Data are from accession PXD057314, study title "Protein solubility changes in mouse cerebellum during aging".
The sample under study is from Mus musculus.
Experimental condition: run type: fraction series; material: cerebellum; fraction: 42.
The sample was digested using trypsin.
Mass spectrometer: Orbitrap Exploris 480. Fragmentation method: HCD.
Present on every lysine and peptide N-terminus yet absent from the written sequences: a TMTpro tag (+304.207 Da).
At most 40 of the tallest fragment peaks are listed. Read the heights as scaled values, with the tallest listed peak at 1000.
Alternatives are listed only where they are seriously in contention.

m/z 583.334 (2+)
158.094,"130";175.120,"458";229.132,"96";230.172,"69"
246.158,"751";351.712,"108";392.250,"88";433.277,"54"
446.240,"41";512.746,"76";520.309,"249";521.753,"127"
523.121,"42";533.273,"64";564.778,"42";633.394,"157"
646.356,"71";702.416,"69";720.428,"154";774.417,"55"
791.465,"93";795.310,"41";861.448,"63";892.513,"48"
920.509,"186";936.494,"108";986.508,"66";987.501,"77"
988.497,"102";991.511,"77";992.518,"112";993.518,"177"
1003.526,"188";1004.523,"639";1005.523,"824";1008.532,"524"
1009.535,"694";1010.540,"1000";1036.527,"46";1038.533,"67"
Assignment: SQISAEAR
Chance of being right: 99%
Elemental formula: C42[13C]7H85N13[15N]2O17
Calculated monoisotopic mass: 1164.6423 Da
Intensity explained: 34%
Backbone bonds with an ion: 7 of 7
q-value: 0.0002
Protein: Girdin (Ccdc88a, Q5SNZ0)
Location: 574-581
Residues whose order the peaks leave open: none
Ion assignments:
158.094,y1-NH3
175.120,y1
229.132,y2-NH3
246.158,y2
392.250,b1
446.240,y4
520.309,b2
533.273,y5
633.394,b3
646.356,y6
702.416,b4-H2O
720.428,b4
774.417,y7
791.465,b5
892.513,a6
920.509,b6